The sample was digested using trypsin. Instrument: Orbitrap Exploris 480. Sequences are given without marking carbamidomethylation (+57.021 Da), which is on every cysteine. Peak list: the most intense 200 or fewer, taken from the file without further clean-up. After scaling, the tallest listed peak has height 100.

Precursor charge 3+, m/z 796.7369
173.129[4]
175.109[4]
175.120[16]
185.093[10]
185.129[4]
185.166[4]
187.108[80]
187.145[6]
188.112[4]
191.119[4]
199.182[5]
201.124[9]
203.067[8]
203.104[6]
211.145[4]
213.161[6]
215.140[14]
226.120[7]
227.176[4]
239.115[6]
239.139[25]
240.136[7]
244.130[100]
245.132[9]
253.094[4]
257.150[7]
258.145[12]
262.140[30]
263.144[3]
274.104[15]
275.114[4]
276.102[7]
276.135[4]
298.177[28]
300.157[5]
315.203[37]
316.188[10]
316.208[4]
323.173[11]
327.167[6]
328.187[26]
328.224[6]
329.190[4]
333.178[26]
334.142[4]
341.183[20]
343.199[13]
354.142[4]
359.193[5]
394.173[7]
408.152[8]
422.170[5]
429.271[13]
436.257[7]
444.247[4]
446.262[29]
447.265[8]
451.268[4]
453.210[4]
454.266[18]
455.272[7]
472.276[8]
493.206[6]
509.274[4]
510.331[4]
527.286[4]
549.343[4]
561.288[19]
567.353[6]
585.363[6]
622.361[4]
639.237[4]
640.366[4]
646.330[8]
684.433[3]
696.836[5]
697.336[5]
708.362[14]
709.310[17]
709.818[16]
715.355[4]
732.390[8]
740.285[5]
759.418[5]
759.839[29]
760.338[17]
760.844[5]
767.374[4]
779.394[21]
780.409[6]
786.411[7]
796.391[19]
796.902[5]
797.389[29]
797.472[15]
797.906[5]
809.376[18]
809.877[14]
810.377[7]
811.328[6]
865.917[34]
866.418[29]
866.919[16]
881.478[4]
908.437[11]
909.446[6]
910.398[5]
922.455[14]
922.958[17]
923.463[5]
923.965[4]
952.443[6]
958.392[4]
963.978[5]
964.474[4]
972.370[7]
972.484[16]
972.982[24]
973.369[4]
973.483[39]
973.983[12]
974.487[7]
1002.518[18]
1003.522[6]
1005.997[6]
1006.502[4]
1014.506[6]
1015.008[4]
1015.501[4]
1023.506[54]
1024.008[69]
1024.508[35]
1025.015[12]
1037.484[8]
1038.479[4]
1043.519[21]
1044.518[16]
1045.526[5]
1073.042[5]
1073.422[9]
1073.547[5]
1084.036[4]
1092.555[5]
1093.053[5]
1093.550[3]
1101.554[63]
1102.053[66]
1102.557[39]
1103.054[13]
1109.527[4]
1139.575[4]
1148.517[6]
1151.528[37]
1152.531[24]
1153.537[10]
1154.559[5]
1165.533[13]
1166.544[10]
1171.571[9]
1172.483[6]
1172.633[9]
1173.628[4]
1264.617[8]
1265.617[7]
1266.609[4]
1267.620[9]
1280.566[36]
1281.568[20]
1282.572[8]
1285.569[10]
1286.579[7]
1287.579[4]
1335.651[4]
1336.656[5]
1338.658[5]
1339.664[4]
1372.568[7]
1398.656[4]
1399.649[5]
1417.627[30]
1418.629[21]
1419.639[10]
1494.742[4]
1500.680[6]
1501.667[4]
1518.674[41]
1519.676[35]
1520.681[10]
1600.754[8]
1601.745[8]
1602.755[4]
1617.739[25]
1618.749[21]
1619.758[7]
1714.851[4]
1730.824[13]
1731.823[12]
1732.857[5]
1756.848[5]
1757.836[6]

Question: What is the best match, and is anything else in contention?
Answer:
1. SVGVTTIIVTHDQEEAFDLADK (prob. 0.99)

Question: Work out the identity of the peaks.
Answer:
- b3, 244.130
- b2, 187.108
- y18^2 M+1, 1024.008
- y20^2 M+1, 1102.053
- y20^2, 1101.554
- y18^2, 1023.506
- y13, 1518.674
- y20^2 M+2, 1102.557
- y17^2 M+1, 973.483
- a4, 315.203
- y11, 1280.566
- y13 M+1, 1519.676
- y18^2 M+2, 1024.508
- y15^2, 865.917
- y2, 262.140
- y12, 1417.627
- y4, 446.262
- y15^2 M+1, 866.418
- y13^2, 759.839
- int(TTI-H2O), 298.177
- y3, 333.178
- y14, 1617.739
- y17^2, 972.982
- y14 M+1, 1618.749
- y7, 779.394
- y12 M+1, 1418.629
- y11 M+1, 1281.568
- y5, 561.288
- y14^2, 809.376
- y12^2, 709.310
- y13^2 M+1, 760.338
- y16^2 M+1, 922.958
- y12^2 M+1, 709.818
- y15^2 M+2, 866.919
- y14^2 M+1, 809.877
- y16^2, 922.455
- int(TI), 215.140
- y6, 708.362
- y10, 1165.533
- y20^2 M+3, 1103.054
- y15, 1730.824
- b4, 343.199
- int(TTII), 429.271
- y17^2 M+2, 973.983
- y15 M+1, 1731.823
- int(GVT), 258.145
- y18^2 M+3, 1025.015
- y8, 908.437
- int(TTI), 316.188
- y10 M+1, 1166.544
- y13 M+2, 1520.681
- y12 M+2, 1419.639
- int(TT-H2O), 185.093
- b3 M+1, 245.132
- int(VT), 201.124
- y9, 1037.484
- y11 M+2, 1282.572
- y4 M+1, 447.265
- y14 M+2, 1619.758
- b3-H2O, 226.120
- y17^2 M+3, 974.487
- y14^2 M+2, 810.377
- int(GVT-H2O), 240.136
- int(TI-CO), 187.145
- y8 M+1, 909.446
- int(TT), 203.104
- int(IV), 213.161
- int(TII), 328.224
- y10-NH3, 1148.517
- int(TH), 239.115
- y18-H2O^2, 1014.506
- int(GVTT), 359.193
- y20-H2O^2 M+1, 1093.053
- y16^2 M+2, 923.463
- y13^2 M+2, 760.844
- y20-H2O^2, 1092.555
- y17-H2O^2, 963.978
- y19^2, 1073.042
- y19^2 M+1, 1073.547
- int(DLA), 300.157
- int(II-CO), 199.182
- y18-H2O^2 M+1, 1015.008
- int(IVTH), 451.268
- int(TT-CO), 175.109
- int(VTHD), 453.210
- b6-H2O, 527.286
- int(VT-CO), 173.129
- int(II), 227.176
- int(IV-CO), 185.166
- b2 M+1, 188.112
- int(AFD), 334.142
- int(HD), 253.094
- y16^2 M+3, 923.965
- y18-H2O^2 M+2, 1015.501
- y17-H2O^2 M+1, 964.474
- a4 M+1, 316.208
- y9 M+1, 1038.479
- int(LA), 185.129
- b5, 444.247
- int(THD), 354.142
- b7-H2O, 640.366
- y2 M+1, 263.144
- y20-H2O^2 M+2, 1093.550

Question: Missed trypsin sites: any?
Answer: The peptide contains none.